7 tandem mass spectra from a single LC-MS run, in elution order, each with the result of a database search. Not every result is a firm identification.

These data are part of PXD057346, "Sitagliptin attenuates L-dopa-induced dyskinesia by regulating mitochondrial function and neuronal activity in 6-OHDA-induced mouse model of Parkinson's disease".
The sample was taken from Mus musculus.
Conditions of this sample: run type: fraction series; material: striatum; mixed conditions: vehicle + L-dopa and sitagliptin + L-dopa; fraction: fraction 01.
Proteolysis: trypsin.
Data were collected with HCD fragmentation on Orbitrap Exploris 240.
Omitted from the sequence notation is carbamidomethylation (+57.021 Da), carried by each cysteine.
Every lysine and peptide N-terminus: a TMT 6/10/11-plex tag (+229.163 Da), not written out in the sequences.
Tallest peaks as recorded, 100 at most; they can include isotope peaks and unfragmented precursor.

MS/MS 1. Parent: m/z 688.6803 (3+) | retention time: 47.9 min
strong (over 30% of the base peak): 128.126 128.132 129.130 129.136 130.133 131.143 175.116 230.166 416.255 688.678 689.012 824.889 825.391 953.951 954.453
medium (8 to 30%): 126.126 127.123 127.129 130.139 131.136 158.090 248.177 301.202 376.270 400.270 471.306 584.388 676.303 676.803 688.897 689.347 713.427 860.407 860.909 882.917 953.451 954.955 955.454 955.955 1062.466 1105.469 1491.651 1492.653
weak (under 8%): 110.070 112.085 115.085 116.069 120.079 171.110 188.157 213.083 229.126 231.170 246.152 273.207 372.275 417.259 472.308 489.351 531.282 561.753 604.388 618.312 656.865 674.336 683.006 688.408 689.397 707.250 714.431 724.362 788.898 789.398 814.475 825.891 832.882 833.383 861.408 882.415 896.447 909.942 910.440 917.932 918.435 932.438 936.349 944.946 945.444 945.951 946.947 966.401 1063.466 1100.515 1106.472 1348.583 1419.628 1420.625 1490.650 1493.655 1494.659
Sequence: unknown

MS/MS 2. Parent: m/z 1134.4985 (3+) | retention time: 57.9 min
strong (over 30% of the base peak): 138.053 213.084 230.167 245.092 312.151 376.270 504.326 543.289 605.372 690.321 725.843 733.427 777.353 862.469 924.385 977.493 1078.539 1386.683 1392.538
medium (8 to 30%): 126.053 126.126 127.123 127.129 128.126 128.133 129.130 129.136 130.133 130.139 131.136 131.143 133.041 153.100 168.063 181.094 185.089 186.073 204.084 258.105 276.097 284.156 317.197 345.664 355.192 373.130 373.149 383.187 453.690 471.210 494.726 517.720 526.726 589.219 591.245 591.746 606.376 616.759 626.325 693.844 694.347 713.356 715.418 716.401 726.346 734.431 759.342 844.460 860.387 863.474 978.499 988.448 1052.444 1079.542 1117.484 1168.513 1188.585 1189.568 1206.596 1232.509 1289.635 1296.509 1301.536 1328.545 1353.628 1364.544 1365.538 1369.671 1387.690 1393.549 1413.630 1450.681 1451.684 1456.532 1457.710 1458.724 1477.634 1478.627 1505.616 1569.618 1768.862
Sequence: SPEMSM[+31.9898]QEDCIPDVAPM[+15.9949]QTDEQTQK
Assignment confidence: tentative, 60%
Alternatives: SPEM[+31.9898]SMQEDCIPDVAPM[+15.9949]QTDEQTQK - doubtful, 30%
The fragments leave the site open.
Fragment annotation under the best match:
1386.68  y10-CH4SO
605.37  y3
312.15  internal PDV
1078.54  y7
924.39  b6
733.43  y4
725.84  y10^2
376.27  y1
862.47  y5
504.33  y2
977.49  y6
543.29  b3
230.17  cleaved tag
1450.68  y10
129.13  reporter ion
1189.57  y8-NH3
128.13  reporter ion
1206.60  y8
129.14  reporter ion
1387.69  y10-CH4SO iso1
317.20  b1
1456.53  b10
693.84  y10-CH4SO^2
128.13  reporter ion
130.14  reporter ion
130.13  reporter ion
131.14  reporter ion
1052.44  b7
1768.86  y14-CH4SO
383.19  internal PDVA
373.15  internal PM[+15.9949]Q
1296.51  b9
131.14  reporter ion
1079.54  y7 iso1
126.13  reporter ion
844.46  y5-H2O
1569.62  b11
127.12  reporter ion
589.22  internal PM[+15.9949]QTD
606.38  y3 iso1
694.35  y10-CH4SO^2 iso1
127.13  reporter ion
716.40  y4-NH3
726.35  y10^2 iso1
1451.68  y10 iso1
1188.59  y8-H2O
863.47  y5 iso1
1289.64  y9-CH4SO
734.43  y4 iso1
715.42  y4-H2O
1353.63  y9
978.50  y6 iso1
373.13  internal QED
133.04  Imm-C(cam)

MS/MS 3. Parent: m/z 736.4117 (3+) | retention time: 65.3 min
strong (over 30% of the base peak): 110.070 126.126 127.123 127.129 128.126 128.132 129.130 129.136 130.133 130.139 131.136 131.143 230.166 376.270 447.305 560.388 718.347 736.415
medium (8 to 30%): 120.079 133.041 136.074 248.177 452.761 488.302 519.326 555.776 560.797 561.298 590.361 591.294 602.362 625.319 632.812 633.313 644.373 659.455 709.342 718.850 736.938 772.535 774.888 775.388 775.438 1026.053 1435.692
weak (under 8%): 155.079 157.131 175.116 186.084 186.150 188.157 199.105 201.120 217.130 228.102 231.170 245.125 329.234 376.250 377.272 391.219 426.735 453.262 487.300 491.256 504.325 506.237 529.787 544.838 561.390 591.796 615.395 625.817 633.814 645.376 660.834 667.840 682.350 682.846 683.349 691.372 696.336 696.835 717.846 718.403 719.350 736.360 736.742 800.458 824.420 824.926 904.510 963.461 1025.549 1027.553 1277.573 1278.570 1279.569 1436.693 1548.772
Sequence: W[+15.9949]KDTDEADLVLAK
Assignment confidence: leaning, 75%
Fragment annotation:
129.13  reporter ion
718.35  b8^2
230.17  cleaved tag
130.13  reporter ion
128.13  reporter ion
128.13  reporter ion
126.13  reporter ion
129.14  reporter ion
127.12  reporter ion
130.14  reporter ion
376.27  y1
127.13  reporter ion
131.14  reporter ion
131.14  reporter ion
736.42  precursor^3
560.39  y3
447.31  y2
718.85  b8^2 iso1
774.89  b9^2
452.76  b3^2
560.80  b5^2
659.46  y4
772.54  y5
561.30  b5^2 iso1
625.32  b6^2
775.39  b9^2 iso1
1435.69  b8
709.34  b8-H2O^2
719.35  b8^2 iso2
377.27  y1 iso1
660.83  b7^2
824.42  b10^2
231.17  cleaved tag iso1
904.51  b3
824.93  b10^2 iso1
1436.69  b8 iso1
1548.77  b9
453.26  b3^2 iso1
561.39  y3 iso1
625.82  b6^2 iso1

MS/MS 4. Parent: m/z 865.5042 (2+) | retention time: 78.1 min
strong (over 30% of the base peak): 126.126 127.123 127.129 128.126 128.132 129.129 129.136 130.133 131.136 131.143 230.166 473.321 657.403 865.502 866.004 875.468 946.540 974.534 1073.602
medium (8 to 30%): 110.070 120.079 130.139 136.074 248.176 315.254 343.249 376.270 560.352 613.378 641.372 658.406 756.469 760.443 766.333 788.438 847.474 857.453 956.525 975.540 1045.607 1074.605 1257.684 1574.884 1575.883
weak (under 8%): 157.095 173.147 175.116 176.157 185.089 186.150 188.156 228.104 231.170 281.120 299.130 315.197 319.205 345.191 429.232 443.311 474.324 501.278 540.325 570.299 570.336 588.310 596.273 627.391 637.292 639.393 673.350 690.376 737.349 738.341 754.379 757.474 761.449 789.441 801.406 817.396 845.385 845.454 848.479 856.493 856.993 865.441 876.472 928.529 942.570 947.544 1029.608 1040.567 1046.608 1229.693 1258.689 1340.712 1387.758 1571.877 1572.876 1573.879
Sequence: IMNTVSVVPSPK
Assignment confidence: leaning, 75%
Fragment annotation:
657.40  y4
473.32  y2
230.17  cleaved tag
126.13  reporter ion
865.50  precursor^2
131.14  reporter ion
127.12  reporter ion
130.13  reporter ion
128.13  reporter ion
128.13  reporter ion
1073.60  b8
974.53  b7
129.13  reporter ion
127.13  reporter ion
875.47  b6
946.54  a7
866.00  precursor^2 iso1
129.14  reporter ion
131.14  reporter ion
130.14  reporter ion
756.47  y5
1045.61  a8
760.44  a5
788.44  b5
315.25  a1
376.27  y1
343.25  b1
1074.61  b8 iso1
847.47  a6
975.54  b7 iso1
560.35  y3
1257.68  b10
658.41  y4 iso1
956.53  b7-H2O
857.45  b6-H2O
947.54  a7 iso1
942.57  y7
474.32  y2 iso1
1229.69  a10
876.47  b6 iso1
639.39  y4-H2O
1387.76  y11
856.99  precursor-NH3^2
848.48  a6 iso1
856.49  precursor-H2O^2
1046.61  a8 iso1
757.47  y5 iso1
761.45  a5 iso1
789.44  b5 iso1
231.17  cleaved tag iso1
1258.69  b10 iso1

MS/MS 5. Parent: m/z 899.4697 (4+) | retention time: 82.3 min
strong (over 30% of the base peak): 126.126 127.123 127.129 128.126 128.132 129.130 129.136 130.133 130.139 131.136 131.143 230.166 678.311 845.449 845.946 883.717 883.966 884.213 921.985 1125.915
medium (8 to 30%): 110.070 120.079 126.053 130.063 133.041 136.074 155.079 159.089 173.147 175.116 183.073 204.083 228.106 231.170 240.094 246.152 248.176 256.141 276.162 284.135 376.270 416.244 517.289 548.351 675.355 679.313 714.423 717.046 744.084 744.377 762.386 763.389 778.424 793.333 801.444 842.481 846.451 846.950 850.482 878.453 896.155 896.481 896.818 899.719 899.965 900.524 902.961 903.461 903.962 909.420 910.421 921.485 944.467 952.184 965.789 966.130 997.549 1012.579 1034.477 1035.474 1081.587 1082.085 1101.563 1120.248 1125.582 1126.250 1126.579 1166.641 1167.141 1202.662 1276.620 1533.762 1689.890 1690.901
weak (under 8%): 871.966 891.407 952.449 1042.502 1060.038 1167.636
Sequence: WTSASM[+15.9949]PWAAVKN[+0.9840]GKLQAGIDLCETR
Assignment confidence: confident, 99%
Fragment annotation:
129.13  reporter ion
230.17  cleaved tag
128.13  reporter ion
131.14  reporter ion
130.13  reporter ion
845.45  y13^2
126.13  reporter ion
128.13  reporter ion
845.95  y13^2 iso1
678.31  y5
129.14  reporter ion
127.13  reporter ion
130.14  reporter ion
127.12  reporter ion
131.14  reporter ion
175.12  y1
276.16  y2
762.39  b5
846.45  y13^2 iso2
903.46  y14^2 iso1
675.36  b4
909.42  b6
1689.89  y13
744.38  b5-H2O
896.82  y20^3 iso2
1167.14  y17^2 iso1
1690.90  y13 iso1
896.48  y20^3 iso1
679.31  y5 iso1
1082.09  y15^2 iso1
902.96  y14^2
517.29  b2
416.24  b1
1166.64  y17^2
910.42  b6 iso1
846.95  y13^2 iso3
903.96  y14^2 iso2
159.09  Imm-W
763.39  b5 iso1
793.33  y6
1081.59  y15^2
896.16  y20^3
1034.48  y9
133.04  Imm-C(cam)
231.17  cleaved tag iso1
1167.64  y17^2 iso2
891.41  b6-H2O

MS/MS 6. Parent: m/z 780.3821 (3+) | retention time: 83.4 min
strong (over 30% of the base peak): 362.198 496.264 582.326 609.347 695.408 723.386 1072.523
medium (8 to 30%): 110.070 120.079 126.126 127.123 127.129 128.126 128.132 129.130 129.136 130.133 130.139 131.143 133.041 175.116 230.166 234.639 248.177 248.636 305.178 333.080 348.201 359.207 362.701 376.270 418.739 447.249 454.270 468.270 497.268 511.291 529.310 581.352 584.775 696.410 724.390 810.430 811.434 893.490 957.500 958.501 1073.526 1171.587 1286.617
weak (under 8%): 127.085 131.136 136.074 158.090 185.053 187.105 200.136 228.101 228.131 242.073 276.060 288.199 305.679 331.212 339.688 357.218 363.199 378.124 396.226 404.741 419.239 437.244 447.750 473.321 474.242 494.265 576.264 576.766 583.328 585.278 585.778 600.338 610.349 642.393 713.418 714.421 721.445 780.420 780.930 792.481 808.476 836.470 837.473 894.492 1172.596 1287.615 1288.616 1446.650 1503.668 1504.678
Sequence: unknown

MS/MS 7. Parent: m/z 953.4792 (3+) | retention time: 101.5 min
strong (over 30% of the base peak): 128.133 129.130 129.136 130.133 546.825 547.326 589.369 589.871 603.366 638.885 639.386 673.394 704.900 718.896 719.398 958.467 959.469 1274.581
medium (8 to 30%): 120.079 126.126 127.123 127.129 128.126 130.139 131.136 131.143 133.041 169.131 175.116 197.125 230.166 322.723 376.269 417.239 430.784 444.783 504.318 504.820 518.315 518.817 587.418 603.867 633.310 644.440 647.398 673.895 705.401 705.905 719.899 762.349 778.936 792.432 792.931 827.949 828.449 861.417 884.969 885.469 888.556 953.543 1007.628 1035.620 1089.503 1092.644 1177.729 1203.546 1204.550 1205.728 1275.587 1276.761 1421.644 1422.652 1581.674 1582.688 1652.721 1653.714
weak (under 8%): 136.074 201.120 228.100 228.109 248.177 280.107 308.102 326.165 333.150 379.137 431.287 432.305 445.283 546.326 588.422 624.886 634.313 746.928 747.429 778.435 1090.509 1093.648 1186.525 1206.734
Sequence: KGPFFGLACFANMPVESELER selected as M+1
Assignment confidence: fairly confident, 90%
Fragment annotation:
958.47  y8
546.83  b6^2
603.37  b7^2
638.89  b8^2
718.90  b9^2
959.47  y8 iso1
129.13  reporter ion
547.33  b6^2 iso1
129.14  reporter ion
128.13  reporter ion
639.39  b8^2 iso1
719.40  b9^2 iso1
1274.58  y11
130.13  reporter ion
175.12  y1
1203.55  y10
633.31  y5
128.13  reporter ion
444.78  b4^2
126.13  reporter ion
230.17  cleaved tag
603.87  b7^2 iso1
130.14  reporter ion
127.12  reporter ion
127.13  reporter ion
518.32  b5^2
827.95  b11^2
120.08  Imm-F
131.14  reporter ion
587.42  b1
131.14  reporter ion
1092.64  b6
828.45  b11^2 iso1
1089.50  y9
1204.55  y10 iso1
792.43  b10^2
1421.64  y12
518.82  b5^2 iso1
1275.59  y11 iso1
792.93  b10^2 iso1
417.24  y3
885.47  b12^2 iso1
169.13  internal PV-CO
762.35  y6
1276.76  b8
1205.73  b7
197.13  internal PV
1581.67  y13
1177.73  a7
133.04  Imm-C(cam)
861.42  y7
644.44  b2
1652.72  y14
1422.65  y12 iso1
322.72  b2^2
1653.71  y14 iso1
1582.69  y13 iso1
1007.63  a5
1035.62  b5
888.56  b4
719.90  b9^2 iso2
884.97  b12^2
1093.65  b6 iso1
333.15  internal FAN
280.11  internal CF-CO
326.17  internal PVE
1186.53  y10-NH3
445.28  b4^2 iso1
634.31  y5 iso1
1090.51  y9 iso1
1206.73  b7 iso1
379.14  internal ACF
308.10  internal CF
588.42  b1 iso1